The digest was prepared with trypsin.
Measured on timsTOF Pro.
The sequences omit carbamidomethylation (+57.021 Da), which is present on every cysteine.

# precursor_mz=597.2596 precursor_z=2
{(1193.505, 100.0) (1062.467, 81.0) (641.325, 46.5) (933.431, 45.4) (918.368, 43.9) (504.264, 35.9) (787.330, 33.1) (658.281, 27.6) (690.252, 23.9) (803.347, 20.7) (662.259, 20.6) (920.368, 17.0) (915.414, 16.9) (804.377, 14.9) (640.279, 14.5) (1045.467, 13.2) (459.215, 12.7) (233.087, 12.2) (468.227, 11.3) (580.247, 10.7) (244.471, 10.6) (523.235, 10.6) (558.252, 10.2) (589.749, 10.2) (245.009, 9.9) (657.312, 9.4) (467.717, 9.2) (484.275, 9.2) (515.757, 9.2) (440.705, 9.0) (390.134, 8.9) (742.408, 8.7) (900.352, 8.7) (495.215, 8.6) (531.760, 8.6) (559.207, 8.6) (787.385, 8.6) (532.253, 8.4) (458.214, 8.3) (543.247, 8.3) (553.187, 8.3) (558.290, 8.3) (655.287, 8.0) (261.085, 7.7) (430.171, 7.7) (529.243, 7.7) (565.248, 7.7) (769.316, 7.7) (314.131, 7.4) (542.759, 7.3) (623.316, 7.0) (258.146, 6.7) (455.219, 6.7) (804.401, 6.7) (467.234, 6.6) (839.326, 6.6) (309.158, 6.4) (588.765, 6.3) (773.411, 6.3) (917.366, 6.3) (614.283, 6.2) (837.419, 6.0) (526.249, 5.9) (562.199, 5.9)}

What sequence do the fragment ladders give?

The precursor sits at m/z 597.2596 with charge 2+, so the neutral mass is 1192.505 Da.

For the y series, read from the C-terminus and start from water plus a proton (19.018):
y? 504.264: +485.246 = a gap, left open
y? 641.325: +137.061 = H
y? 804.401: +163.076 = Y
y? 933.431: +129.030 = E
y? 1062.467: +129.036 = E
Going from the last y ion to the whole peptide (MH+): 131.04 = M

b ions, from the N-terminus, starting at a proton (1.007):
b2 261.085: +260.078 = a gap that may be E + M (this step gives no order)
b3 390.134: +129.049 = E
b4 553.187: +163.053 = Y
b5 690.252: +137.065 = H
b6 803.347: +113.095 = L/I
b7 918.368: +115.021 = D
End of the b ladder to MH+ - H2O: 257.13 = a gap that may be A + W, or E + K, or R + T (this step gives no order)

From these steps alone: MEEYHLD[257.13 Da]. Leu and Ile weigh the same, so both are written L.

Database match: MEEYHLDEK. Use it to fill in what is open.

257.13 Da is EK, whose residues add up to 257.138.
The whole peptide comes to 1192.507 Da, against 1192.505 measured.

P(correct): 0.99
What each peak is:
- y4, 504.264
- y5, 641.325
- y6, 804.401
- y7, 933.431
- y8, 1062.467
- b2, 261.085
- b3, 390.134
- b4, 553.187
- b5, 690.252
- b6, 803.347
- b7, 918.368
- y2-H2O, 258.146
- y5-H2O, 623.316
- y7-H2O, 915.414
- y7-H2O²⁺, 458.214
- y8-NH3, 1045.467
- y8-NH3²⁺, 523.235
- b7-H2O, 900.352
- a5, 662.259
- internal EYH, 430.171
- internal YHLD, 529.243